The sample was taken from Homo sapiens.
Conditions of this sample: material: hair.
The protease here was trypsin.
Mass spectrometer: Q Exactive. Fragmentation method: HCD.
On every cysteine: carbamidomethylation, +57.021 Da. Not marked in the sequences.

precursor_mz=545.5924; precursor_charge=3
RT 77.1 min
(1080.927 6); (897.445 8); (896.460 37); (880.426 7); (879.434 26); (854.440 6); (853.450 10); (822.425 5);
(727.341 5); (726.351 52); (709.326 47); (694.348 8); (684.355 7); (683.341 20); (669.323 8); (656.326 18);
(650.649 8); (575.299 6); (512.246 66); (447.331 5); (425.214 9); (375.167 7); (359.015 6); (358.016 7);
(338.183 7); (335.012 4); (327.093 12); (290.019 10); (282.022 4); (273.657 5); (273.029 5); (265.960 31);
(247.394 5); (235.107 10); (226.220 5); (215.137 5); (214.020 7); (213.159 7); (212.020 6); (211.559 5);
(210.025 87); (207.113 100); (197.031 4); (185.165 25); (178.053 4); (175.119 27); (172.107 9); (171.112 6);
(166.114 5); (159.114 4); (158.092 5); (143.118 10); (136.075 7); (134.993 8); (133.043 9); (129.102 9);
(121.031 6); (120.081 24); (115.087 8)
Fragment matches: y1 175.119; y2 338.183; y3 425.214; y4 512.246; y5 669.323; y6 726.351; y8 896.460; b2 235.107; y1-NH3 158.092; y6-NH3 709.326; y8-NH3 879.434; b4-H2O 375.167; a2 207.113; internal GL-CO 143.118; internal GL 171.112; immonium F 120.081; immonium C(cam) 133.043; immonium Y 136.075
Candidates, best first:
* SFSACSVGLGR[Deamidated]SSYR | highly likely, 90%
Mods: citrullination on R11; Molecular formula: C68H107N21O24S; Precursor mass error: +2.1 ppm; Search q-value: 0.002; Protein: Keratin, type I cuticular Ha5 (KRT35, Q92764); Location: 48-62; Neutral mass: 1633.755 Da